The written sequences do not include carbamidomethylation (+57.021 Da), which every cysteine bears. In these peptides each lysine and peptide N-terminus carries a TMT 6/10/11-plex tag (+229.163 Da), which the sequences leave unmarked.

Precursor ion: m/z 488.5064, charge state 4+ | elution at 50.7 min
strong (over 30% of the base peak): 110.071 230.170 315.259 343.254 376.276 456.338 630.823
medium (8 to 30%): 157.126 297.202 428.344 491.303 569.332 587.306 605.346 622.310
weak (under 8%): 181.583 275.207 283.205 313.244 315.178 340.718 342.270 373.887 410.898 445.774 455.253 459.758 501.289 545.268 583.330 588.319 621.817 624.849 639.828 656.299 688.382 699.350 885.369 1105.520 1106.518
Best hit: IIHSAREET[+79.9663]NDK 0.99
Modified residues: phosphorylation on T9; Chemical formula: C74[13C]8H138N21[15N]2O29P; Calculated monoisotopic mass: 1949.9978 Da; Share of listed intensity explained: 82%; Backbone bonds with an ion: 8 of 11; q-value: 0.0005; From protein: MATH and LRR domain-containing protein PFE0570w (PFE0570w, Q8I3Z1); Position in protein: 7553-7564; Protein's organism: Plasmodium falciparum; Residues the ladder does not order: A5-E8
Peak labels:
456.338: b(2)
343.254: b(1)
230.170: tag ion
110.071: immonium H
376.276: y(1)
630.823: y(9)-H3PO4^2
315.259: a(1)
491.303: y(2)
428.344: a(2)
297.202: b(3)^2
605.346: y(3)
587.306: y(8)-H3PO4^2
583.330: b(8)^2
624.849: b(9)-H3PO4^2
445.774: b(6)-NH3^2
588.319: y(3)-NH3
340.718: b(4)^2
699.350: y(10)-H3PO4^2
688.382: y(4)-H3PO4
315.178: SAR internal

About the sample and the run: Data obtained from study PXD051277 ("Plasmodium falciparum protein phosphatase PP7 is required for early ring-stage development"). Species sampled: Plasmodium falciparum 3D7. Experimental condition: strain: 3D7 DiCre PP7-HA:loxP; material: schizonts (saponin-lysed parasite pellet); medium: RPMI 1640 with Albumax II in human erythrocytes; extract: SMOAC phosphopeptide enrichment, basic reversed-phase fractionation; tmt channels: vehicle (DMSO) vs rapamycin-induced PP7 disruption, 5 each; fraction: fraction 4. Enzyme used for proteolysis: trypsin. The instrument in this experiment was Orbitrap Eclipse; ions were fragmented by HCD.